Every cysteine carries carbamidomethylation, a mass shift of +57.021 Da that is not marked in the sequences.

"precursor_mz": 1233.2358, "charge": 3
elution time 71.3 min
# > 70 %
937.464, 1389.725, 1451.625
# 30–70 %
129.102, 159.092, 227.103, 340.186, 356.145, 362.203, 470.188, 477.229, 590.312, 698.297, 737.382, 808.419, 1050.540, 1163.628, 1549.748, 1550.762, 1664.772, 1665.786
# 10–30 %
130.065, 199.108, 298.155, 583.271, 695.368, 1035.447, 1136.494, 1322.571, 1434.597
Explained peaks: 362.203 (y3 +SQK), 477.229 (y4 +N(deam)), 590.312 (y5 +L), 737.382 (y6 +F), 808.419 (y7 +A), 937.464 (y8 +E), 1050.540 (y9 +I), 1163.628 (y10 +L), 1389.725 (y12 +PE), 695.368 (y12(2+)), 1549.748 (y13 +C), 1664.772 (y14 +D), 1035.447 (b9), 1136.494 (b10 +T), 1322.571 (b11 +W), 1451.625 (b12 +E), 129.102 (y1-H2O), 298.155 (b2-NH3), 1434.597 (b12-NH3), 199.108 (internal EP-CO), 227.103 (internal EP), 340.186 (internal PEL), 356.145 (internal EPE), 470.188 (internal PEEN), 583.271 (internal PEENL), 698.297 (internal PEENLD), 159.092 (Imm-W), 1550.762 (y13 isotope), 1665.786 (y14 isotope)
Candidates: {"WKGFTDADNTWEPEENLDCPELIEAFLN(deam)SQK": 0.90}
Elemental formula: C164H237N39O57S | Explained intensity: 98% | Protein match: Chromobox protein homolog 3 (CBX3, Q13185)

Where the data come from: Material from Homo sapiens was analysed. Experimental condition: clinical group: histologically normal; time: fetal; material: testis; extract: basic reversed-phase peptide fractionation; method: basic reversed-phase fractionation, LTQ Orbitrap Elite; fraction: 05. The peptides come from proteins digested with trypsin. Spectra were acquired by HCD fragmentation.